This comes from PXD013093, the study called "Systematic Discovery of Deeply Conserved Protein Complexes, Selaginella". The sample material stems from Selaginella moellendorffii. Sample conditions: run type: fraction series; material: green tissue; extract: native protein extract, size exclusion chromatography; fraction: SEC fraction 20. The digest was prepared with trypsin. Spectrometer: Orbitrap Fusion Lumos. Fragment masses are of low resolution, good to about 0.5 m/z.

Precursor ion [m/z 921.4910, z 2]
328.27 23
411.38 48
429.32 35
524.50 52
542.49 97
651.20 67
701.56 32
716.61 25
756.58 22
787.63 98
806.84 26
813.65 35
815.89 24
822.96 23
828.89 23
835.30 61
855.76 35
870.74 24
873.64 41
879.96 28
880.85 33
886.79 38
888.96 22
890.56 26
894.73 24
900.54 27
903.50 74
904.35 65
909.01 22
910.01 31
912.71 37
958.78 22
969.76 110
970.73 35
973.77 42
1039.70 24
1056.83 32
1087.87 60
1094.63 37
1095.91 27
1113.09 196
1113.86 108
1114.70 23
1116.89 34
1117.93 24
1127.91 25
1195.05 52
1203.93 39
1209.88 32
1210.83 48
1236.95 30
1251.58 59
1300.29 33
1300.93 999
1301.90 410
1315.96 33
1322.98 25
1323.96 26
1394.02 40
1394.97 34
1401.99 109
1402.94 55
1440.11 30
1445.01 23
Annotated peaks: 524.50 -> b5-H2O | 542.49 -> b5 | 701.56 -> y13(2+) | 813.65 -> y7 | 855.76 -> b8-H2O | 873.64 -> b8 | 894.73 -> y8-H2O | 969.76 -> y9 | 970.73 -> y9 13C | 1116.89 -> y10 | 1117.93 -> y10 13C | 1203.93 -> y11 | 1300.93 -> y12 | 1301.90 -> y12 13C | 1401.99 -> y13 | 1402.94 -> y13 13C
Peptide: VIDLTPSFGVM[Oxidation]LTSAFK
Certainty: high, 99%
Also possible: none close
PTMs: oxidation on M11
Formula: C85H136N18O25S
Mass error: +1.6 ppm
Share of listed intensity explained: 52%
Protein match: Enoyl reductase (ER) domain-containing protein (SELMODRAFT_103453, D8RX79)
Protein positions: 242-258
Protein's organism: Selaginella moellendorffii
Measured neutral mass: 1840.967 Da